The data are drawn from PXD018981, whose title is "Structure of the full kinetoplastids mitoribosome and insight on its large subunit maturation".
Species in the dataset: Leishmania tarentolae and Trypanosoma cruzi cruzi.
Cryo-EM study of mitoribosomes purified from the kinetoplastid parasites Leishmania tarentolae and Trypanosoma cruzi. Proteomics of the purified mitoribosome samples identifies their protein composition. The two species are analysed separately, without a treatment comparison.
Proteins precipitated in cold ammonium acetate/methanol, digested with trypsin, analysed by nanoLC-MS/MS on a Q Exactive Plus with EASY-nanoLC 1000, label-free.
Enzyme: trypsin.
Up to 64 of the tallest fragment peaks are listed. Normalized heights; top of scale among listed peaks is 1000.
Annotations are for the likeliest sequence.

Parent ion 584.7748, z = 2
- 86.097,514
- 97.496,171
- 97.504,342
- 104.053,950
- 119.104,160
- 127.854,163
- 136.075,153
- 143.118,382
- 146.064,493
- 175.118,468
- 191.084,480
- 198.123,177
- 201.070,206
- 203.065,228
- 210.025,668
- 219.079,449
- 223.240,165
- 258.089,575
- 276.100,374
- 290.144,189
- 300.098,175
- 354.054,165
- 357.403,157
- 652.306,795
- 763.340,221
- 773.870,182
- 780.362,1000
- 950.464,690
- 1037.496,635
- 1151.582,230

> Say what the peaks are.
y(1) +R (175.12); y(2) +D (290.14); y(5) +TNF (652.31); y(6) +Q (780.36); y(8) +GL (950.46); y(9) +S (1037.50); b(2) +MS (219.08); b(3) +G (276.10); y(6)-NH3 (763.34); b(2)-H2O (201.07); b(3)-H2O (258.09); a(2) (191.08); immonium L/I (86.10); immonium M (104.05)

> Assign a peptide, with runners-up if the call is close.
MSGLQTNFDR
Conf.: 99%

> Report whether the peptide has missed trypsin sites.
Zero missed sites.

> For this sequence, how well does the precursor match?
Theoretical m/z 584.7744; mass error +0.7 ppm.